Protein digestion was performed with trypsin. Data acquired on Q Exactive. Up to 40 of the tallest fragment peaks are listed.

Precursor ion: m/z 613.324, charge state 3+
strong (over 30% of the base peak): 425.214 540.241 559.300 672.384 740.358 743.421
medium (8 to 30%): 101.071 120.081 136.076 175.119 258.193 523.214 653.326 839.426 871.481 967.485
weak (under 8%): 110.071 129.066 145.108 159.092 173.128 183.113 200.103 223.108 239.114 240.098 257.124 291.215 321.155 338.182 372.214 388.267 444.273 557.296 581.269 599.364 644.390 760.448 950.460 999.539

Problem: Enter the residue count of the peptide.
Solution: 14 amino acid residues.

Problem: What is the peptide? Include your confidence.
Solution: [+144.1021]-IWDLAQQVSLN[+0.9840]SYR (0.99)

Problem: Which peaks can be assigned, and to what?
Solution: 101.071 = Imm-Q | 136.076 = Imm-Y | 145.108 = cleaved tag | 159.092 = Imm-W | 175.119 = y1+ | 200.103 = int. AQ | 257.124 = int. QQ | 258.193 = b1+ | 321.155 = y2-NH3+ | 338.182 = y2+ | 425.214 = y3+ | 444.273 = b2+ | 523.214 = y4-NH3+ | 540.241 = y4+ | 559.300 = b3+ | 644.390 = a4+ | 653.326 = y5+ | 672.384 = b4+ | 740.358 = y6+ | 743.421 = b5+ | 839.426 = y7+ | 871.481 = b6+ | 950.460 = y8-NH3+ | 967.485 = y8+ | 999.539 = b7+